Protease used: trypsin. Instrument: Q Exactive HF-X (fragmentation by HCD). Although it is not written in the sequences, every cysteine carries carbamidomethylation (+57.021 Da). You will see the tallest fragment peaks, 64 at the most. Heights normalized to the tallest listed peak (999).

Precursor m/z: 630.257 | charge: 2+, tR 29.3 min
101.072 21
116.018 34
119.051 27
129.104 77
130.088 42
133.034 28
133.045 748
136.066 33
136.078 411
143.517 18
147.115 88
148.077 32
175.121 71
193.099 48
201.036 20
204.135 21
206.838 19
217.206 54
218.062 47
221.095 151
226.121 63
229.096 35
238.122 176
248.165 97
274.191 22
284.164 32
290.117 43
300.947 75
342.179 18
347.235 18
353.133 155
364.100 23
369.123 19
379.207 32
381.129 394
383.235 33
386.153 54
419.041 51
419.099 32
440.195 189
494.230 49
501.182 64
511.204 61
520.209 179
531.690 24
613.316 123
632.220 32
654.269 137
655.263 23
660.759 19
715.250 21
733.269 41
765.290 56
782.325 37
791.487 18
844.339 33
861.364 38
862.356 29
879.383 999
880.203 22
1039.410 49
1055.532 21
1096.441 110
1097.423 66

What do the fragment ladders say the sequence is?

Precursor: m/z 630.257; charge: 2+; neutral mass: 1258.499 Da.

y-ion ladder, read starting at the C-terminus, from H2O plus a proton (19.018):
y1 147.115: +128.097 = K
y2 248.165: +101.050 = T
y3 379.207: +131.042 = M
y4 494.230: +115.023 = D
y5 654.269: +160.039 = C(+57.02)
y6 782.325: +128.056 = Q
y7 879.383: +97.058 = P
y8 1039.410: +160.027 = C(+57.02)
y9 1096.441: +57.031 = G
From the final y ion to the full peptide (MH+): 163.07 = Y

Stepping through the b ions from the N-terminus, beginning from a proton (1.007):
b2 221.095: +220.088 = maybe G + Y; order not shown
b3 381.129: +160.034 = C(+57.02)

YGCPQCDMTK, calculated mass 1258.478 Da, is the peptide that was matched.

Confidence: 0.99
Fragment matches:
- imm. Q, 101.07
- y1-18, 129.10
- y1-17, 130.09
- imm. C(cam), 133.05
- imm. Y, 136.08
- y1, 147.12
- a2, 193.10
- GC internal, 218.06
- b2, 221.10
- PQ internal, 226.12
- y2, 248.17
- a3, 353.13
- y3, 379.21
- b3, 381.13
- CPQ internal, 386.15
- y7^2, 440.20
- y4, 494.23
- PQCD internal, 501.18
- y8-18^2, 511.20
- y8^2, 520.21
- y5, 654.27
- y6, 782.33
- y7-18, 861.36
- y7-17, 862.36
- y7, 879.38
- y8, 1039.41
- y9, 1096.44